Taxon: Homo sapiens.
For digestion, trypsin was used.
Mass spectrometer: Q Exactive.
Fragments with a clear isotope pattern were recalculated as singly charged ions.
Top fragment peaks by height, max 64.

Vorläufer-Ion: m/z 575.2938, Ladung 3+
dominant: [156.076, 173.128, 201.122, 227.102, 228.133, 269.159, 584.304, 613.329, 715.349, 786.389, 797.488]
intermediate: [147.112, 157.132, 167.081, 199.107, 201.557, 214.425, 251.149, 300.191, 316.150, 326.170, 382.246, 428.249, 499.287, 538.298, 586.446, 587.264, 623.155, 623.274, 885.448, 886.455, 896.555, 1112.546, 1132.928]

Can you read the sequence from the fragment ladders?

Since the precursor at m/z 575.2938 has charge 3+, its neutral mass is 1722.860 Da.

y ions in order from the C-terminus, measured from water plus a proton (19.018):
y1 156.076: +137.058 = H
y2 269.159: +113.083 = L/I
y3 382.246: +113.087 = L/I
y5 584.304: +202.058 = a gap, perhaps A + M, or C + V, or D + S
y6 715.349: +131.045 = M
y7 786.389: +71.040 = A
y8 885.448: +99.059 = V
Difference between MH+ and the last y ion: 838.42 = a stretch that the mass alone does not identify

Here is the b series, read from the N-terminus and starting from a proton (1.007):
b2 201.122: +200.115 = a gap, perhaps L/I + S, or T + V
b3 300.191: +99.069 = V
b4 428.249: +128.058 = Q
b5 499.287: +71.038 = A
b6 613.329: +114.042 = N

Joining the ladders at b 613.329 and y 885.448: 226.10 = a gap, perhaps E + P

From these steps alone: [gap 200.115]VQAN[gap 226.10]VAM[gap 202.058]LLH. Mass does not tell L from I, so L stands for either.

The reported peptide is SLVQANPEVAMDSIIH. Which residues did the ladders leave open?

The gap of 200.115 is SL, calculated 200.116.
The gap of 226.10 is PE, calculated 226.095.
The gap of 202.058 is DS, calculated 202.059.
The whole peptide comes to 1722.861 Da, against 1722.860 measured.

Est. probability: 99%
Peak identities: 156.08 y(1), 173.13 a(2), 199.11 internal PE-CO, 201.12 b(2), 227.10 internal PE, 228.13 internal VQ, 251.15 y(2)-H2O, 269.16 y(2), 300.19 b(3), 316.15 internal DSI, 326.17 internal PEV, 382.25 y(3), 428.25 b(4), 499.29 b(5), 584.30 y(5), 613.33 b(6), 715.35 y(6), 786.39 y(7), 885.45 y(8), 886.46 y(8) 13C